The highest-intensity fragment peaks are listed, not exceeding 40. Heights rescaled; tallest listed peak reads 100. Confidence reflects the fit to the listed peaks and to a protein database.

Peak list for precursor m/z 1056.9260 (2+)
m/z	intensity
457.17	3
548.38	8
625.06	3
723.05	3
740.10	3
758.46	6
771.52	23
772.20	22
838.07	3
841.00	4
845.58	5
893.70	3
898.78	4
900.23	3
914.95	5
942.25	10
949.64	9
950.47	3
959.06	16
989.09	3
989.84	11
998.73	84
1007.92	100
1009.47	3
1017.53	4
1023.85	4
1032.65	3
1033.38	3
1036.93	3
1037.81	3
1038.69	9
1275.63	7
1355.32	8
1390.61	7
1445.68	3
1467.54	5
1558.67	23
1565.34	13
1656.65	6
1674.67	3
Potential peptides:
* DLYRPLSSDDLDS[+79.9663]VGDS[+79.9663]V | 99%
Modified residues: phosphorylation on S13 and phosphorylation on S17 | Calculated monoisotopic mass: 2111.8337 Da | Precursor error: +1.8 ppm | Intensity explained: 69% | Bond coverage: 8 of 17 | Protein: Isoform 2 of Serine/threonine-protein kinase DCLK1 (Dclk1, Q9JLM8-2) | Protein positions: 346-363 | Taxon: Mus musculus | Observed mass: 2111.837 Da
Peak identities:
457.17,y4
723.05,y6
838.07,y7
1355.32,y12
1565.34,y14
548.38,b4
758.46,b6
845.58,b7
1275.63,b11
1390.61,b12
1656.65,b14
914.95,b16(2+)
998.73,b17(2+)
625.06,y6-H3PO4
740.10,y7-H3PO4
1467.54,y14-H3PO4
1558.67,b14-H3PO4
949.64,b17-H3PO4(2+)
1007.92,prec-H3PO4(2+)

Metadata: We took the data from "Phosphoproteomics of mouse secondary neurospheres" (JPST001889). Sample organism: Mus musculus. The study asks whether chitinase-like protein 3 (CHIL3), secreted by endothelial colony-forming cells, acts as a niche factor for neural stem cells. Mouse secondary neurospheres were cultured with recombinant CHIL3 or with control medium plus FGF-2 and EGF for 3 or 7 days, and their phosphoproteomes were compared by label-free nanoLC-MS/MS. Conditions of this sample: material: secondary neurospheres (neural stem cells). Digestion was done with trypsin. Mass spectrometer: LTQ Orbitrap. Low-resolution MS/MS; allow 0.5 m/z on fragment masses.